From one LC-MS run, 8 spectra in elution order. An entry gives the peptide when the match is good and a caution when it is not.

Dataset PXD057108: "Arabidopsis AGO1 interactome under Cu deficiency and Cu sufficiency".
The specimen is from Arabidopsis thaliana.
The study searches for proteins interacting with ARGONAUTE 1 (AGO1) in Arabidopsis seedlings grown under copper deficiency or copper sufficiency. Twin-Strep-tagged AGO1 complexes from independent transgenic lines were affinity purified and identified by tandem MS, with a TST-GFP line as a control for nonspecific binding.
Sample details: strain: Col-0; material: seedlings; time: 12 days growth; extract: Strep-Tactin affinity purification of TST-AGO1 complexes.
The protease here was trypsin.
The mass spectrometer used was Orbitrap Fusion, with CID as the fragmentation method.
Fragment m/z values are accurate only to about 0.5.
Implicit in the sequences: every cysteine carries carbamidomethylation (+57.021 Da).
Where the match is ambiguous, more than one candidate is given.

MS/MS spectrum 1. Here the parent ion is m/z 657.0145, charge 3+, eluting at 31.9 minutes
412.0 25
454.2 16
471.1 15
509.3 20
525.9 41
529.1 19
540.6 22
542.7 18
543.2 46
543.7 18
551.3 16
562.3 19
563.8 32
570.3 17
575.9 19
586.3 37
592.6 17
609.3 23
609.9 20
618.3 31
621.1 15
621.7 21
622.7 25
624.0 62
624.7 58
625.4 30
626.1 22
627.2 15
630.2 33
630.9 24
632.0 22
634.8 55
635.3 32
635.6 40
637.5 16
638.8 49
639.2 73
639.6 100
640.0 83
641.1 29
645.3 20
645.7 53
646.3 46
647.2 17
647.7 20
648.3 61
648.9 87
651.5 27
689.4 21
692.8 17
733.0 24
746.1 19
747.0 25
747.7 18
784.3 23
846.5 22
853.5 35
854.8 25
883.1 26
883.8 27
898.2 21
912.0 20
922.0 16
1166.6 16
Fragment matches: 540.6 (y9^2+ or y14^3+), 570.3 (y5-H2O), 624.0 (y16^3+), 645.7 (y11^2+), 689.4 (y6), 746.1 (y13^2+), 853.5 (y15^2+), 883.1 (b15^2+), 1166.6 (b10)
Best candidate: VYSKAEPNYNLTIRDGK selected as M+1
Match probability: 0.98
Lower-ranked matches: none
Molecular formula: C87H138N24O28 | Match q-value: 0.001

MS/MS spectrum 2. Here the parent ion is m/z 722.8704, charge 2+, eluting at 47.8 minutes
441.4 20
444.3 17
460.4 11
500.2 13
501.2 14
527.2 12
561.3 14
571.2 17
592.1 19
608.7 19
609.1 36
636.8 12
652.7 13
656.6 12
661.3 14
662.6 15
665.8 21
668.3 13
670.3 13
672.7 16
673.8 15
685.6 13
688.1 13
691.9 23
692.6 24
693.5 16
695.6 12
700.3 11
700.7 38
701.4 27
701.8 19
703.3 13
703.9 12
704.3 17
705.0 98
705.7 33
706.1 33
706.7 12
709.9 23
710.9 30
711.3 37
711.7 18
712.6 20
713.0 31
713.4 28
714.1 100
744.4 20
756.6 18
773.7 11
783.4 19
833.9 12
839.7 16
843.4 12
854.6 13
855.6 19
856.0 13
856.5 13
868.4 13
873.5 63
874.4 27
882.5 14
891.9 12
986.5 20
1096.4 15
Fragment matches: 444.3 (y4), 701.4 (b6), 714.1 (precursor-H2O^2+), 744.4 (y7), 873.5 (y8), 874.4 (y8 13C), 986.5 (y9)
Best candidate: ESELIQ[+0.9840]DNALGVR
Match probability: 0.30
Lower-ranked matches: ESELIQDN[+0.9840]ALGVR (prob. 0.05)
Same sequence; the site is what is uncertain.

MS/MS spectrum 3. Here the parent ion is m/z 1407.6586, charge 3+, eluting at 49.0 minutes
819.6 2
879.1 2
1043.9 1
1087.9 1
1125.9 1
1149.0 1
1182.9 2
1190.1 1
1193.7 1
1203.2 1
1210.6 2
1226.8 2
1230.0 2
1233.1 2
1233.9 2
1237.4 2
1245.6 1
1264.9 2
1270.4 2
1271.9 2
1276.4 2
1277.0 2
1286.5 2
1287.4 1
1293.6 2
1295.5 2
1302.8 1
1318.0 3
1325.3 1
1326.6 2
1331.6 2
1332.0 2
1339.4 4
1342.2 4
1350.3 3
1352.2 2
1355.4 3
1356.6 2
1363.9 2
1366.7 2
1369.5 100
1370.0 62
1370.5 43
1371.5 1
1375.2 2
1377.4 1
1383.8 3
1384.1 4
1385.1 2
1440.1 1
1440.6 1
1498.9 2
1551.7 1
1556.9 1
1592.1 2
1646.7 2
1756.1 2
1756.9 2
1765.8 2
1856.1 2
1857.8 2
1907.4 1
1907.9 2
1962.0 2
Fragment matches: 1230.0 (y22^2+), 1756.1 (b32^2+), 1857.8 (y16)
Best candidate: KLENLESEILEQQHAGSIDNDVSVDDDKN[+0.9840]ASDYCQLK
Match probability: 0.15
Lower-ranked matches: KLENLESEILEQQHAGSIDNDVSVDDDKNASDYCQ[+0.9840]LK (prob. 0.10)
Same sequence; the site is what is uncertain.

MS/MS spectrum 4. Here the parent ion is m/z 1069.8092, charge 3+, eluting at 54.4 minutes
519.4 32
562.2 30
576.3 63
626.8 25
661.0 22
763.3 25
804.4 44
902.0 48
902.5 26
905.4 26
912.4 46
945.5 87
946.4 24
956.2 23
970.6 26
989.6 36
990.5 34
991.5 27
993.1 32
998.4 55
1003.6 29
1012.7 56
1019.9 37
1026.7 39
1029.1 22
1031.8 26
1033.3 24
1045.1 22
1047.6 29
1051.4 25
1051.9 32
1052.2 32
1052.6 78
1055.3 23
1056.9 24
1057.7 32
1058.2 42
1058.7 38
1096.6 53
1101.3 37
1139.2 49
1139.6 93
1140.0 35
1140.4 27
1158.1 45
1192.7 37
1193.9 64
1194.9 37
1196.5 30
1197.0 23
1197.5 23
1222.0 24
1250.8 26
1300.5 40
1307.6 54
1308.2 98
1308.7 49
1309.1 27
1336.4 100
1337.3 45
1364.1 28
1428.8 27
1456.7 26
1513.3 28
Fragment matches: 519.4 (y5), 576.3 (y6), 970.6 (y10-H2O), 1139.2 (y24^2+), 1192.7 (y12), 1196.5 (y25^2+), 1336.4 (y14), 1337.3 (y14 13C)
Best candidate: TGGGM[+15.9949]GYSSNPSGFSGGYTSSGGFNANLGGPSMK selected as M+3
Match probability: 0.20
Lower-ranked matches: TGGGMGYSSNPSGFSGGYTSSGGFNANLGGPSM[+15.9949]K selected as M+3 (prob. 0.10); TGGGMGYSSNPSGFSGGYTSSGGFN[+0.9840]ANLGGPSM[+15.9949]K selected as M+2 (prob. 0.10)

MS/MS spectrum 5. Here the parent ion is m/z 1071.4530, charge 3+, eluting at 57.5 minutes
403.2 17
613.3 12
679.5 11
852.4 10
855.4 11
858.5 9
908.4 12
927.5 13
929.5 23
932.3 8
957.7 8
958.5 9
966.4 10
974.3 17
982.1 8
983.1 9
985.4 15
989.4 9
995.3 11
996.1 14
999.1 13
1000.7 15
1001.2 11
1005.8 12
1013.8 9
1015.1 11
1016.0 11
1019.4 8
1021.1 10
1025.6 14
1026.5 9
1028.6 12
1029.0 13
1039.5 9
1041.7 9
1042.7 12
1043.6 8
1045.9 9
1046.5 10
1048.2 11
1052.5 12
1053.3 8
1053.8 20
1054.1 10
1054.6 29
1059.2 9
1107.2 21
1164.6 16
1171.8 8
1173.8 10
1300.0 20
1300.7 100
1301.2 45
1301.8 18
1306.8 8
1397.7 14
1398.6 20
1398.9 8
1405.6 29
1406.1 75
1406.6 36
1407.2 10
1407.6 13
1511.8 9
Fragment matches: 403.2 (b3), 613.3 (b5), 858.5 (y6), 908.4 (b16^2+), 929.5 (y7), 957.7 (b8), 1000.7 (y8), 1025.6 (b18^2+), 1107.2 (b19^2+), 1300.7 (y22^2+), 1306.8 (b11), 1397.7 (y11), 1405.6 (y24^2+)
Best candidate: CNQPIPCSSFN[+0.9840]HDGSIYAYAACYDWSK
Match probability: 0.35
Lower-ranked matches: CNQPIPCSSFNHDGSIYAYAACYDWSK selected as M+1 (prob. 0.35)

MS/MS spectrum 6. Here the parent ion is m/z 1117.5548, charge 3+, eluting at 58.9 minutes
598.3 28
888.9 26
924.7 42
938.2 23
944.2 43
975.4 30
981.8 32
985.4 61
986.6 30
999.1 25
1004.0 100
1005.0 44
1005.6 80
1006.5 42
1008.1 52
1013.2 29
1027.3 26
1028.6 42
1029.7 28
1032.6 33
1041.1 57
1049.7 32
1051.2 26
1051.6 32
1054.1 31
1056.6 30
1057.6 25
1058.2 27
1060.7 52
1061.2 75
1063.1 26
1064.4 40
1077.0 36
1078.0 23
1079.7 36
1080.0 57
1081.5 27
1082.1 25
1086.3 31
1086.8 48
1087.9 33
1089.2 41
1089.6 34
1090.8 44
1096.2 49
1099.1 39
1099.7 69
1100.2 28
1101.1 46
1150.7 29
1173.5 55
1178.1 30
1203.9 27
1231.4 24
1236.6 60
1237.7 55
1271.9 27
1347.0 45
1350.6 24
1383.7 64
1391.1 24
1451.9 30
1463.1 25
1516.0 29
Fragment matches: 944.2 (b18^2+), 999.1 (b19-H2O^2+), 1008.1 (b19^2+), 1060.7 (y19^2+), 1101.1 (b21^2+), 1173.5 (y21^2+), 1236.6 (y11), 1237.7 (y11 13C)
Best candidate: GKLEASPSFSLLNAQQSQQVSGSPSWWSQSK selected as M+1
Match probability: 0.40
Lower-ranked matches: GKLEASPSFSLLNAQQSQQVSGSPSWWSQ[+0.9840]SK (prob. 0.10)

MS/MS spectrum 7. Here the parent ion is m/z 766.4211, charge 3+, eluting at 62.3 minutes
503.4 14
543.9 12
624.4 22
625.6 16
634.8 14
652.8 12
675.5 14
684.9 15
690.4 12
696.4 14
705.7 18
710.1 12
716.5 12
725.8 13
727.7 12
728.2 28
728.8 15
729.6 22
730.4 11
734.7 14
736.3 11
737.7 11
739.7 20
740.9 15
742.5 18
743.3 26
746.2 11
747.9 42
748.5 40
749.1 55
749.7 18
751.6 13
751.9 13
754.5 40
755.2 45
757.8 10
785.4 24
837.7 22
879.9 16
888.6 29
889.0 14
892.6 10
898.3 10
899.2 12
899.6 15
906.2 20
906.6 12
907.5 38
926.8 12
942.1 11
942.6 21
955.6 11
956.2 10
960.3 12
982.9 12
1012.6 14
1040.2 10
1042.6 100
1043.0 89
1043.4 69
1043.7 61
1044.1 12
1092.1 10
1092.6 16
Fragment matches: 624.4 (y6), 634.8 (y11^2+), 899.6 (b9), 942.1 (y17^2+ or b17^2+), 1042.6 (y19^2+), 1092.1 (y20^2+)
Best candidate: IVSNSEVIGEICKGWPIPGIK selected as M+1
Match probability: 0.70
Lower-ranked matches: none

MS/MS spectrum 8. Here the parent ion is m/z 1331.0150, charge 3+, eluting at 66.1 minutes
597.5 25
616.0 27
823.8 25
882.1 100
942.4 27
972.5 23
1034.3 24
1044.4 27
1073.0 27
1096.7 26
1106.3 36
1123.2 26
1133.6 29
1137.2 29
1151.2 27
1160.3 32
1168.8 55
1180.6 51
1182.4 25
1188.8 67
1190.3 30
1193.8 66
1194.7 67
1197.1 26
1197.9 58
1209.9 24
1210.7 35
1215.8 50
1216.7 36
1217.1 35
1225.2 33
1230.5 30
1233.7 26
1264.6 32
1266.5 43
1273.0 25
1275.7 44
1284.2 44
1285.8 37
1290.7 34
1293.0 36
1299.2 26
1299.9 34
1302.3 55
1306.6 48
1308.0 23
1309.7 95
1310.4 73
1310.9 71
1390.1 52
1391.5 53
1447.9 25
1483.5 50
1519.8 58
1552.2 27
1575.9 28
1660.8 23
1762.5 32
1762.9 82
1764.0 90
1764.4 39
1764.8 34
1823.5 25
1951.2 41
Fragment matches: 597.5 (y10^2+), 882.1 (y15^2+), 972.5 (b19^2+), 1096.7 (y9), 1182.4 (y21^2+ or y33-H2O^3+), 1193.8 (y10), 1284.2 (b25^2+), 1293.0 (y36^3+), 1447.9 (b28^2+), 1575.9 (y29^2+), 1660.8 (y31^2+), 1762.9 (y15), 1764.0 (y15 13C)
Best candidate: LNTVNQAVITEDGSGKVESVSVPLEVMPSGQFEPLYR selected as M+1
Match probability: 0.50
Lower-ranked matches: none